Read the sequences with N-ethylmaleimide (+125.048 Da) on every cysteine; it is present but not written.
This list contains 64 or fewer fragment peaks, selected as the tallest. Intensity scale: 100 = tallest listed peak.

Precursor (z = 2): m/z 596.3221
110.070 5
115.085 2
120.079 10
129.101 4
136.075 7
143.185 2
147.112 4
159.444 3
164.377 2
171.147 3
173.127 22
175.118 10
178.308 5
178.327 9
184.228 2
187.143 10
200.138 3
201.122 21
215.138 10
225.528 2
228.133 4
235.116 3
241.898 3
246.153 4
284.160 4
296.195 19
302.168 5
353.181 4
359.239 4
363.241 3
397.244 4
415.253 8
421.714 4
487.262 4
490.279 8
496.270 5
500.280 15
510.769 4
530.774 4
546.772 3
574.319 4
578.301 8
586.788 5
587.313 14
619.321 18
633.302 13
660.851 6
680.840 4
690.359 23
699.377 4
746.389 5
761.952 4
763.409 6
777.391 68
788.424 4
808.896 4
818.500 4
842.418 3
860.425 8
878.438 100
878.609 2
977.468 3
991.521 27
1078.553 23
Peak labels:
175.118  y1 +R
246.153  y2 +A
359.239  y3 +L
490.279  y4 +M
619.321  y5 +E
690.359  y6 +A
777.391  y7 +S
878.438  y8 +T
991.521  y9 +I
1078.553  y10 +S
201.122  b2 +LS
415.253  b4 +IT
860.425  y8-18
487.262  y9-18^2
530.774  y10-18^2
296.195  b3-18
397.244  b4-18
173.127  a2
587.313  parent-18^2
187.143  internal IT-28
215.138  internal IT
284.160  internal SIT-18
302.168  internal SIT
Assignment: LSITSAEMLAR
Confidence: almost certain, 99%
Molecular formula: C50H90N14O17S | Share of listed intensity explained: 68% | Bond coverage: 10 of 10 | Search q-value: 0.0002 | Measured neutral mass: 1190.630 Da

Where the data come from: The study's record names Yarrowia lipolytica and Rhodotorula toruloides. Conditions of this sample: strain: IFO0880; material: cells; method: label-free data-dependent acquisition, Orbitrap Fusion Lumos. Digestion protease: trypsin. Fragmented by HCD.